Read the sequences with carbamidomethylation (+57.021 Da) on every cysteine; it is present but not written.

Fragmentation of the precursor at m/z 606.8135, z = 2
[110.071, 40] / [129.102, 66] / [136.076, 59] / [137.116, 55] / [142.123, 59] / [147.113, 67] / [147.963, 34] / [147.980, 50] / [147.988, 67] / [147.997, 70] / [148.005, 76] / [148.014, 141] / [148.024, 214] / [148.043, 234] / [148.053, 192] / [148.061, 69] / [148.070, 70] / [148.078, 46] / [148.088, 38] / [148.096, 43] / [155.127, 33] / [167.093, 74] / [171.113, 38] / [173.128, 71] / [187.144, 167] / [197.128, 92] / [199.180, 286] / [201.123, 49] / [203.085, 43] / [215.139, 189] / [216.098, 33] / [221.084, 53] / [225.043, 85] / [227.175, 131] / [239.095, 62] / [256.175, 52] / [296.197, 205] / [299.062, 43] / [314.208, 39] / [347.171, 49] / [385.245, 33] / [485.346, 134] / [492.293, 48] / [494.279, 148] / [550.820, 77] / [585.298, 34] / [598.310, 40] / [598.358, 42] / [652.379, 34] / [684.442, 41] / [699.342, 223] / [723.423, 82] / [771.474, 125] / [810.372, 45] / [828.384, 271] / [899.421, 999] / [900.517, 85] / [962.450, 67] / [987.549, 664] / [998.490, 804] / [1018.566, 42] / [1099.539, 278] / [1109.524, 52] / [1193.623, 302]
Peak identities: 155.127 y1 +K(+8), 256.175 y2 +T, 585.298 y5 +EAE, 699.342 y6 +N, 828.384 y7 +E, 899.421 y8 +A, 998.490 y9 +V, 1099.539 y10 +T, 215.139 b2 +LT, 314.208 b3 +V, 385.245 b4 +A, 137.116 y1-H2O, 810.372 y7-H2O, 197.128 b2-H2O, 296.197 b3-H2O, 187.144 a2, 171.113 VA internal, 173.128 TV-CO internal, 201.123 TV internal
Putative peptide: LTVAENEAETK(+8)
P(correct): 99%
Theoretical neutral mass: 1211.6125 Da
Precursor error: -0.0 ppm
Bonds covered: 8 of 10
Species: Homo sapiens
Precursor neutral mass: 1211.612 Da

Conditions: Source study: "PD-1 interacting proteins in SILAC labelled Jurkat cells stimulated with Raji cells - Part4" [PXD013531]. Species of origin: Homo sapiens. Sample details: strain: Jurkat T cells with heavy-labelled Raji B cells; material: PD-1-OST affinity-purified complexes from cell lysate; extract: Strep-Tactin affinity purification. The enzyme used for digestion was trypsin. Spectrometer: Orbitrap Fusion Lumos. The peak lists were processed by MaxQuant, which moves fragments of known charge to their 1+ m/z.